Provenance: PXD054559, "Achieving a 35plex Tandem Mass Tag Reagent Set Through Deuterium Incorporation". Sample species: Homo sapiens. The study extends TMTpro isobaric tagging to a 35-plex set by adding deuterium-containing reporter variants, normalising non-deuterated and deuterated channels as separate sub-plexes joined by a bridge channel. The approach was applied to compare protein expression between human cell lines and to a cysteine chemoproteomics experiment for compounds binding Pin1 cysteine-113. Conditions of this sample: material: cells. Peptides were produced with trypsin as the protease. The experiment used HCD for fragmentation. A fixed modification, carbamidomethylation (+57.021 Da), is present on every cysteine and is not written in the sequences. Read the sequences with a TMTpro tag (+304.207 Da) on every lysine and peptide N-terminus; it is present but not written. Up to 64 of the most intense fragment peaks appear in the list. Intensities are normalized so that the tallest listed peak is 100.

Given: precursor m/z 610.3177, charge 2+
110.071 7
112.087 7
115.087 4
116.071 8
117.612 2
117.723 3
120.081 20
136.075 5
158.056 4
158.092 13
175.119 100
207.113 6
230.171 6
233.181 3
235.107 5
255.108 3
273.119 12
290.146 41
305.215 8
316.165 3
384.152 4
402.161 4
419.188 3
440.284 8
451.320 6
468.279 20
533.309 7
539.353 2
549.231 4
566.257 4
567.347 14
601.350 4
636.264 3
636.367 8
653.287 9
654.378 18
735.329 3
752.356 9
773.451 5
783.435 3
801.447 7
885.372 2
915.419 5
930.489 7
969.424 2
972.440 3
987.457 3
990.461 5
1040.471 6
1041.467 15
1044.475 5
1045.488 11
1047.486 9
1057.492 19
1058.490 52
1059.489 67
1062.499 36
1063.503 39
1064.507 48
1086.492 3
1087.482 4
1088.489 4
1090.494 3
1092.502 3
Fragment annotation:
y1 175.12
y2 290.15
b1 468.28
imm(F) 120.08
b3 654.38
b2 567.35
y1-NH3 158.09
y2-NH3 273.12
y6 752.36
y5 653.29
b3-H2O 636.37
a1 440.28
intact tag 305.22
imm(R-NH3) 112.09
b4 801.45
b5 930.49
SF-CO internal 207.11
a4 773.45
SF internal 235.11
imm(Y) 136.08
y3-NH3 402.16
y4 566.26
y4-NH3 549.23
b4-H2O 783.44
y3 419.19
y5-NH3 636.26
y6-NH3 735.33
a2 539.35
Shortlist:
1. YVSFEDR (99%)
Molecular formula: C49[13C]7H83N11[15N]2O17
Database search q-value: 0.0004
From protein: Four and a half LIM domains protein 3 (FHL3, Q13643)
Order not fixed by the main ion series: none